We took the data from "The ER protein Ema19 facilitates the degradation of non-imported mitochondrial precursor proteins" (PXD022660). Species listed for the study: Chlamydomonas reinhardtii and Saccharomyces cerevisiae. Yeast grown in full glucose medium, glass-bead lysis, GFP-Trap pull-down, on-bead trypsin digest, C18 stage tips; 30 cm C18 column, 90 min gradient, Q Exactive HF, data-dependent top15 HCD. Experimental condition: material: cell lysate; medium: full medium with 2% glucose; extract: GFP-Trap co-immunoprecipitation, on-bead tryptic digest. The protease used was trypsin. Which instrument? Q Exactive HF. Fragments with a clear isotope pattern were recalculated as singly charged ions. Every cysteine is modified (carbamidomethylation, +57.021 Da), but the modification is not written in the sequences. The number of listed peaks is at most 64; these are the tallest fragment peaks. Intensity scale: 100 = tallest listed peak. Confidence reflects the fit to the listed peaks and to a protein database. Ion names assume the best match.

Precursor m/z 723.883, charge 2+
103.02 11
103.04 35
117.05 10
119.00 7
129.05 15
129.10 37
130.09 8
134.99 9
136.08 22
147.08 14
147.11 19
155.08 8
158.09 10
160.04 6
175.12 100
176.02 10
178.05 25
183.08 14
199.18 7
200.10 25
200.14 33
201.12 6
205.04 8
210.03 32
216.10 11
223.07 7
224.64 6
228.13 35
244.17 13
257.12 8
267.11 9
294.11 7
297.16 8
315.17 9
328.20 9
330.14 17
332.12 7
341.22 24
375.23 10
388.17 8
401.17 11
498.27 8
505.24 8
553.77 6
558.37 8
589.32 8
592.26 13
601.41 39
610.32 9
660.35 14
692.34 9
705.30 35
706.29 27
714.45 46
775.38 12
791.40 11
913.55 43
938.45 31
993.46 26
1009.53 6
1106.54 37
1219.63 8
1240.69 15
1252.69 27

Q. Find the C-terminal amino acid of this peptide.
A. Arginine [R].

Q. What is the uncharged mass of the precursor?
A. Evaluating 2 × (m/z − 1.00728) gives 1445.751 Da.

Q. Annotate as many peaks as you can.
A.
* 158.09 = y1-NH3
* 175.12 = y1
* 200.14 = a2
* 228.13 = b2
* 341.22 = b3
* 505.24 = y4
* 553.77 = y10++
* 610.32 = y11++
* 791.40 = y7
* 993.46 = y9
* 1106.54 = y10
* 1219.63 = y11

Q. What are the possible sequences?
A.
1. NLILSDASKENSR, 99%

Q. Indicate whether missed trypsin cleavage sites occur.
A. 1 missed: after K9.